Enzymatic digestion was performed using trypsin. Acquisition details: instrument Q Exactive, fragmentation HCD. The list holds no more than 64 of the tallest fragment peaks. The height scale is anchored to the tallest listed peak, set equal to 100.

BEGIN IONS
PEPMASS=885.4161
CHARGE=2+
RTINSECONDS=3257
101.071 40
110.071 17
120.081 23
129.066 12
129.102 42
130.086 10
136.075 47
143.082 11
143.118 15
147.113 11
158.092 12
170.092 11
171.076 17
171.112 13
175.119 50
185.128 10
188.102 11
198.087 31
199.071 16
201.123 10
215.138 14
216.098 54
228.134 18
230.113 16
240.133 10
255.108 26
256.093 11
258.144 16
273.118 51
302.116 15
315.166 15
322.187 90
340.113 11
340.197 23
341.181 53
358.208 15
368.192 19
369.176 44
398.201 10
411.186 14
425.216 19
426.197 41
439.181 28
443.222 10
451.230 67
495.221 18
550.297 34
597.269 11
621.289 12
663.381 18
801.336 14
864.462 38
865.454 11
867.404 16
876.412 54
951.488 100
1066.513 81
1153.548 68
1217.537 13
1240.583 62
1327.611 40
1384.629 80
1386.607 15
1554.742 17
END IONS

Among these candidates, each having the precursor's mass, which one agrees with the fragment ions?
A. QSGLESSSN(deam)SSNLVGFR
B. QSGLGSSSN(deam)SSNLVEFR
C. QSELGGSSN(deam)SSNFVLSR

Option: B; peptide: QSGLGSSSN(deam)SSNLVEFR.

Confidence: firm
Peak assignments: 101.071 = a1, 120.081 = imm. F, 143.118 = internal GL-CO, 158.092 = y1-NH3, 171.112 = internal GL, 175.119 = y1, 188.102 = a2, 198.087 = b2-H2O, 199.071 = b2-NH3, 216.098 = b2, 228.134 = internal NL, 240.133 = internal SGL-H2O, 255.108 = b3-H2O, 256.093 = b3-NH3, 258.144 = internal SGL, 273.118 = b3, 315.166 = internal SNL, 322.187 = y2, 368.192 = b4-H2O, 369.176 = b4-NH3, 425.216 = b5-H2O, 426.197 = b5-NH3, 443.222 = b5, 451.230 = y3, 550.297 = y4, 663.381 = y5, 801.336 = b9-H2O, 864.462 = y7, 876.412 = prec-H2O 2+, 951.488 = y8, 1066.513 = y9, 1153.548 = y10, 1240.583 = y11, 1327.611 = y12, 1384.629 = y13, 1554.742 = y15